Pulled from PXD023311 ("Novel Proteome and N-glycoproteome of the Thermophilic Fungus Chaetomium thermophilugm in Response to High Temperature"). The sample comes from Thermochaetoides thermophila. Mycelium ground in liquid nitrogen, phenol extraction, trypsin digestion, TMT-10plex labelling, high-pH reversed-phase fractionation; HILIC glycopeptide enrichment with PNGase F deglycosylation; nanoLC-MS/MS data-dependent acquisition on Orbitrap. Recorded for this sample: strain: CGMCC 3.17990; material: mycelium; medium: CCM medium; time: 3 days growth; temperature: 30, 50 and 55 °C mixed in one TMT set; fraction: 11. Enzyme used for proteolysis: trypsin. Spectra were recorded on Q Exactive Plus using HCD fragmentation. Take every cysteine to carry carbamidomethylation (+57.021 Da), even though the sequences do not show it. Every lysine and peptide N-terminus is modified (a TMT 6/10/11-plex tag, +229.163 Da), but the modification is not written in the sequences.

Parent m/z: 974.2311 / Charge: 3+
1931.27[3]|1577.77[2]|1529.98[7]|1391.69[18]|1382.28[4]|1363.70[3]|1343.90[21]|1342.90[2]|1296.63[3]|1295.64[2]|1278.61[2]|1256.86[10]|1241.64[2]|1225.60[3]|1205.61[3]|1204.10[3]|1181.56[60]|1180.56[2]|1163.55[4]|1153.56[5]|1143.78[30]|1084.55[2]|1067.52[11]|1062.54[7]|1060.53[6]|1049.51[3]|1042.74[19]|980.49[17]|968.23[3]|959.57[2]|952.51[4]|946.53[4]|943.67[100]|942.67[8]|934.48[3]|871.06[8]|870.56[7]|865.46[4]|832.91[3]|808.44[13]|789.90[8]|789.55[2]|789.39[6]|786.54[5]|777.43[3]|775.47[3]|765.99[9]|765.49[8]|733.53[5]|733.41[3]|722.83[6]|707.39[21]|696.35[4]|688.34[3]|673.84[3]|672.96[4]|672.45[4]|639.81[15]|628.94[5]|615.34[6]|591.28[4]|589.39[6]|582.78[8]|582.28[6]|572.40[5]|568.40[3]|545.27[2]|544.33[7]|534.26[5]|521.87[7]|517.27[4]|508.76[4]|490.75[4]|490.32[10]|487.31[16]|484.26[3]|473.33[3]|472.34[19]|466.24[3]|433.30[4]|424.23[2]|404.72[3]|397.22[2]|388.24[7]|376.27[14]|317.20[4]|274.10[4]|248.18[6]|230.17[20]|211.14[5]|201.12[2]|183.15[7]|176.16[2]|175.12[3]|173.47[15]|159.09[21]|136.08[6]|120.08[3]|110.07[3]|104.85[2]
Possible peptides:
* SAVGYTGDSNPLWSITVPLKK	99%
Modifications: only the fixed ones; Elemental formula: C126[13C]12H221N28[15N]3O37; Explained intensity: 70%; Backbone bonds with an ion: 19 of 20; Protein match: Glucoamylase (CTHT_0002240, G0RZA2); Organism: Chaetomium thermophilum; Measured neutral mass: 2919.671 Da; Peptide ends: one end was not made by the enzyme; Order taken from the database: P18-L19
Ion assignments: 136.08: imm(Y), 159.09: imm(W), 183.15: int PL-CO, 201.12: int SI, 211.14: int PL, 230.17: whole tag, 274.10: int TGD, 317.20: b1, 376.27: y1, 388.24: b2, 397.22: int PLW, 472.34: y4++, 484.26: int PLWS, 487.31: b3, 521.87: y5++, 544.33: b4, 568.40: int PLK, 572.40: y6++, 628.94: y7++, 672.45: y8++, 672.96: y8++ isotope, 707.39: b5, 733.53: y2, 765.49: y9++, 765.99: y9++ isotope, 808.44: b6, 865.46: b7, 870.56: y11++, 871.06: y11++ isotope, 943.67: y4, 968.23: parent-H2O+++, 980.49: b8, 1042.74: y5, 1049.51: b9-H2O, 1067.52: b9, 1143.78: y6, 1153.56: a10, 1163.55: b10-H2O, 1181.56: b10, 1256.86: y7, 1278.61: b11, 1343.90: y8, 1363.70: a12, 1391.69: b12, 1529.98: y9, 1577.77: b13